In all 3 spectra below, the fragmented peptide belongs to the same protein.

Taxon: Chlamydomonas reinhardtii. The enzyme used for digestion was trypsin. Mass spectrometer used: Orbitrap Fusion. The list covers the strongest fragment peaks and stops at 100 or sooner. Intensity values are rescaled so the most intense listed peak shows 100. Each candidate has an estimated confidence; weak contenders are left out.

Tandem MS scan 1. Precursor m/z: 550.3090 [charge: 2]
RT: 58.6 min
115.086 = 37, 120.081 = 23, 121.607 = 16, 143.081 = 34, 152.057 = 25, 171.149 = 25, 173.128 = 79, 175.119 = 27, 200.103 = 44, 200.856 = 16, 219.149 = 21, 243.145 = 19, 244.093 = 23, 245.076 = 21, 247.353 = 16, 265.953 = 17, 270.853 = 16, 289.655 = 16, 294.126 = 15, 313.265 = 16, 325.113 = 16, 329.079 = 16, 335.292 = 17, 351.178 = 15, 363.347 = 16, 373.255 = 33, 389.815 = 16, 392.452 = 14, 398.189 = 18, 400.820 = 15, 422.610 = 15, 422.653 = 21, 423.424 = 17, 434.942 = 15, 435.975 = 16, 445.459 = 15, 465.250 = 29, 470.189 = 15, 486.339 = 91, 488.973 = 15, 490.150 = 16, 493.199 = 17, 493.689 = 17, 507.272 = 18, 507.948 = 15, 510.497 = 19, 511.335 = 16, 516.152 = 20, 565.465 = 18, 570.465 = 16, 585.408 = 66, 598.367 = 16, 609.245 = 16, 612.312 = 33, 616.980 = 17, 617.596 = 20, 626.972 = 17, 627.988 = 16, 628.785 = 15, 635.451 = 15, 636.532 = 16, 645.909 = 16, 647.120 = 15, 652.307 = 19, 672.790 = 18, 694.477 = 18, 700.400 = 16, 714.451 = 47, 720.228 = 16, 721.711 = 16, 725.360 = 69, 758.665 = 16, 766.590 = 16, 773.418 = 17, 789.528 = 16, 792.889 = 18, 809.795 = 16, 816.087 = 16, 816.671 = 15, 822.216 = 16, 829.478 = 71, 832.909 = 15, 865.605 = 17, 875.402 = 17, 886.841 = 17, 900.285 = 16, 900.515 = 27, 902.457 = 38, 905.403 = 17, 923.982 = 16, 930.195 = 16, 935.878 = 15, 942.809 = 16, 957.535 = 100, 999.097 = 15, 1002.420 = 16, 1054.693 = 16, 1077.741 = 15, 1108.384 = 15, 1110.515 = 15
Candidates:
1. AAGADEVIVVR 0.99
Peak identities:
- y9, 957.535
- y4, 486.339
- y7, 829.478
- y5, 585.408
- y6, 714.451
- b3, 200.103
- a2, 115.086
- b2, 143.081
- y3, 373.255
- y8, 900.515
- y1, 175.119
- GAD internal, 244.093

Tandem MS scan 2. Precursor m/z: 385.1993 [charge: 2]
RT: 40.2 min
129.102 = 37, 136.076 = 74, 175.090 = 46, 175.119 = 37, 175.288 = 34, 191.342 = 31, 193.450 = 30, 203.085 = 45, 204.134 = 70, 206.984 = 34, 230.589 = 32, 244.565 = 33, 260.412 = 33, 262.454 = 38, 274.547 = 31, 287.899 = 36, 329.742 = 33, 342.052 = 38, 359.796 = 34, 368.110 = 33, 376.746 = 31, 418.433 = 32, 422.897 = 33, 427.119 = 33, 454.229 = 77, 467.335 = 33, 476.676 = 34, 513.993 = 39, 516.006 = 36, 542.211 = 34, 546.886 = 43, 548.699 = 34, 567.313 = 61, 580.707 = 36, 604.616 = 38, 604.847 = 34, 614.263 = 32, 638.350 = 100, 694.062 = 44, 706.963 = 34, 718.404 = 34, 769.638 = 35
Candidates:
1. MAISYGK 0.98
Peak identities:
- y6, 638.350
- y4, 454.229
- imm Y, 136.076
- y2, 204.134
- y5, 567.313
- a2, 175.090
- b2, 203.085
- y1-H2O, 129.102

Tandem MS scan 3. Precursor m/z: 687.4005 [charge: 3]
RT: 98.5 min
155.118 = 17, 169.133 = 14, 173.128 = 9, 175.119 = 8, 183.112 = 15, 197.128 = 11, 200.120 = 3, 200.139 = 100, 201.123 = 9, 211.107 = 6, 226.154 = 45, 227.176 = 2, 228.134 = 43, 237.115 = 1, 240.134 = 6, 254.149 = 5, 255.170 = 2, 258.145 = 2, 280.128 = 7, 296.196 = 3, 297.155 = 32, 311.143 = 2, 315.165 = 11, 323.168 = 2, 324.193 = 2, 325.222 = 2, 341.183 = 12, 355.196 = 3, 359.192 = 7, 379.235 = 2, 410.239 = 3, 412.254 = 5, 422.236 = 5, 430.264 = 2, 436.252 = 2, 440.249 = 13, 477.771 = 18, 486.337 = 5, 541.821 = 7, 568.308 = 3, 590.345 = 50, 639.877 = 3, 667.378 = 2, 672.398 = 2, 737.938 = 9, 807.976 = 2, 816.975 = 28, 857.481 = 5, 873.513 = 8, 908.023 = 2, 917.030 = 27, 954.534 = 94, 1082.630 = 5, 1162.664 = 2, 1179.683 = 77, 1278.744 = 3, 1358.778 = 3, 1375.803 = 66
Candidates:
1. NISIGTVPVPKPGQGEVLVR 0.99
Peak identities:
- a2, 200.139
- y9, 954.534
- y11, 1179.683
- y13, 1375.803
- y11²⁺, 590.345
- PK internal, 226.154
- b2, 228.134
- b3-H2O, 297.155
- y16²⁺, 816.975
- y18²⁺, 917.030
- y9²⁺, 477.771
- IS-H2O internal, 183.112
- VP-CO internal, 169.133
- VP internal, 197.128
- b3, 315.165
- y14²⁺, 737.938
- IS-CO internal, 173.128
- IS internal, 201.123
- y17²⁺, 873.513
- y1, 175.119
- SIGT internal, 359.192
- y10²⁺, 541.821
- SIG-H2O internal, 240.134
- b2-NH3, 211.107
- y8, 857.481
- y10, 1082.630
- y4, 486.337
- b4-H2O, 410.239
- y12, 1278.744
- b6-H2O, 568.308
- VPV internal, 296.196
- GTVP internal, 355.196
- y13-NH3, 1358.778
- y12²⁺, 639.877
- SIG internal, 258.145
- y6, 672.398
- VPK internal, 325.222
- y18-H2O²⁺, 908.023
- b7-H2O, 667.378
- y11-NH3, 1162.664
- y16-H2O²⁺, 807.976

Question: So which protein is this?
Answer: Enoyl reductase (ER) domain-containing protein (CHLRE_11g476550v5, A8J6Y3).

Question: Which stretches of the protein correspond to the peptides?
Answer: NISIGTVPVPKPGQGEVLVR (23-42), MAISYGK (172-178), AAGADEVIVVR (200-210).

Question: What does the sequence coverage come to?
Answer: The covered part amounts to 38 of 347 residues (11%).